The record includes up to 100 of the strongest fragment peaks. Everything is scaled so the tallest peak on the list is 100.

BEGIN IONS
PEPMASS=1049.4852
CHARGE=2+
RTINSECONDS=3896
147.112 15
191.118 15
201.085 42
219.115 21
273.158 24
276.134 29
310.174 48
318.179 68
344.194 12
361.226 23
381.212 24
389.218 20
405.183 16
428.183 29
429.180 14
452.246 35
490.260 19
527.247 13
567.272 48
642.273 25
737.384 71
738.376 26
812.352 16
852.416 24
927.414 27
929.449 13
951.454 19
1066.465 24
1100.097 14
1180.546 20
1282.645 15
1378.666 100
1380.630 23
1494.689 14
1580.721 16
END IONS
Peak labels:
m/z 147.112: y1
m/z 201.085: internal AE
m/z 276.134: internal GFA
m/z 310.174: y2
m/z 318.179: b3
m/z 381.212: y3
m/z 389.218: b4
m/z 452.246: y4
m/z 527.247: internal PTNDV
m/z 567.272: y5
m/z 642.273: internal PTNDVD
m/z 737.384: y7
m/z 852.416: y8
m/z 1180.546: y11
m/z 1378.666: y13
m/z 1580.721: y15
Peptide matches:
1. LGFAESDPTNDVDGIDAAYK - 99%
Mods: none
Chemical formula: C91H136N22O35
Calculated mass: 2096.9538 Da
Precursor error: +1.0 ppm
Taxon: Streptococcus pneumoniae
Order not fixed by the main ion series: L1-F3, S6-D7, P8-T9, N10-V12, G14-I15

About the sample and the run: The sample was sourced from Streptococcus pneumoniae TIGR4. Cleaved with trypsin. Acquired on Q Exactive HF.